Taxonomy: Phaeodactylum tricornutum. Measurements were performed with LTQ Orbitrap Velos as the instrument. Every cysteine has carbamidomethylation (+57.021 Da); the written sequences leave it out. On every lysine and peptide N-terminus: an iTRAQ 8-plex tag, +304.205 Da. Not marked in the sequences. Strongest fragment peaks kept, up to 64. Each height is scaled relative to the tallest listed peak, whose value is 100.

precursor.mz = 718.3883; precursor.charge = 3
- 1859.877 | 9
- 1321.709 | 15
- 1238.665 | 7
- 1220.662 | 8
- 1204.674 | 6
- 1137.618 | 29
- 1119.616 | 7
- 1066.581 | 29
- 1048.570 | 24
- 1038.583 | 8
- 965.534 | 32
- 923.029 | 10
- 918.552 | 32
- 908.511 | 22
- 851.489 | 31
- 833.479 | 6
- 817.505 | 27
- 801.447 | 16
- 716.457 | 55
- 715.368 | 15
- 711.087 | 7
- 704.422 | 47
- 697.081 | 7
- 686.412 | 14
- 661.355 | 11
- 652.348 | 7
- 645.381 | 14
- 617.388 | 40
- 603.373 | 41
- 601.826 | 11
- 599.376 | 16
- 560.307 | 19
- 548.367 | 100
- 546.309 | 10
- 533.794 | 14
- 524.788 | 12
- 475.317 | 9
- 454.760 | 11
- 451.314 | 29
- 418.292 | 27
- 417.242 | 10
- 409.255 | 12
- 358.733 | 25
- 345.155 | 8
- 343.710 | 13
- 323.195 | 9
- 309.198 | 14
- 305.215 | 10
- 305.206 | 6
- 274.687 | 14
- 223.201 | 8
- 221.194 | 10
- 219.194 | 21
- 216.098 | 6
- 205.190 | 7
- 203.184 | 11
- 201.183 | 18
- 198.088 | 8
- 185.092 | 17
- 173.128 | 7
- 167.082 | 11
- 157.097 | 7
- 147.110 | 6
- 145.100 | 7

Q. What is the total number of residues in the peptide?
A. Residues: 15.

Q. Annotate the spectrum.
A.
internal GGT-18	198.088
internal GGT	216.098
y2(2+)	274.687
tag ion	305.215
y3-98(2+)	309.198
y4-98(2+)	358.733
y5-98(2+)	409.255
b1	418.292
y1	451.314
b2	475.317
y2	548.367
b3	603.373
y3-98	617.388
b4-18	686.412
b4	704.422
y3	715.368
y4-98	716.457
y5-98	817.505
b5-18	833.479
b5	851.489
b6	908.511
y6-98	918.552
b7	965.534
a8	1038.583
b8-18	1048.570
b8	1066.581
b9-18	1119.616
b9	1137.618
y10-98	1204.674
b10-18	1220.662
b10	1238.665
b11-18	1321.709

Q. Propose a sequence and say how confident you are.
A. LGQTFGGTATTVS[Phospho]PK (confidence 99%)

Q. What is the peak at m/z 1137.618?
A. mz=1137.618; ion=b9; description=the first 9 residues (LGQTFGGTA), charge 1+

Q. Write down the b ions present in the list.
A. b1, b2, b3, b4, b5, b6, b7, b8, b9 and b10.

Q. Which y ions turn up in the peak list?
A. y1, y2 and y3.

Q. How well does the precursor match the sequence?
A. Calculated m/z: 718.3870; error: +1.9 ppm.